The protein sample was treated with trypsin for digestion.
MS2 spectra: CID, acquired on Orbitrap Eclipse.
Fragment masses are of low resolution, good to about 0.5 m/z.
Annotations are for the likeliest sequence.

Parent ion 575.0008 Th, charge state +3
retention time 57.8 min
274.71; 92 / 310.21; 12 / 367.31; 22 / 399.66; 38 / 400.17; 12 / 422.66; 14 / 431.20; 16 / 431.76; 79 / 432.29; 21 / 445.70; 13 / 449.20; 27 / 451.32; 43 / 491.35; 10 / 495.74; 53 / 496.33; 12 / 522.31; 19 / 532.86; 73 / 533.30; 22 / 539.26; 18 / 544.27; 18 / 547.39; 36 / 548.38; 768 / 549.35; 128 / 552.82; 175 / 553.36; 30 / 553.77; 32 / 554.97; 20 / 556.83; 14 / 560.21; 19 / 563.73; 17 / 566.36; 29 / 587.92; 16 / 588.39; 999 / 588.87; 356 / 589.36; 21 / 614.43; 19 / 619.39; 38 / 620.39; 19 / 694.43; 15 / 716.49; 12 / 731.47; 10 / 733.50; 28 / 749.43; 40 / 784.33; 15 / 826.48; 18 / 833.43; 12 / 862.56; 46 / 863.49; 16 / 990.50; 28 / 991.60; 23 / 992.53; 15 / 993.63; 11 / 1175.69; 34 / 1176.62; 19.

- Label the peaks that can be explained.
  y2++ at 274.71, y4++ at 367.31, y1 at 451.32, b6++ at 495.74, y2 at 548.38, y2 isotope at 549.35, b7++ or y7++ at 552.82, b8++ at 588.39, y3 at 619.39, y4 at 733.50, b4 at 749.43, b5 at 862.56, b5 isotope at 863.49, b6 at 990.50, b8 at 1175.69, b8 isotope at 1176.62

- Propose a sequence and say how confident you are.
  [+304.2071]-SVEELQNAPK[+304.2071]
P(correct): 99%
Runners-up: nothing close

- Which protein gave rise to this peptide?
  Putative secreted protein (KY5_5925c, A0A291QHM0), residues 228 to 237.

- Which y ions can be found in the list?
  y1, y2, y3 and y4.

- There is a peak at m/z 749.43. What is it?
  That peak, m/z 749.43, is b4: the first 4 residues (SVEE), charge 1+.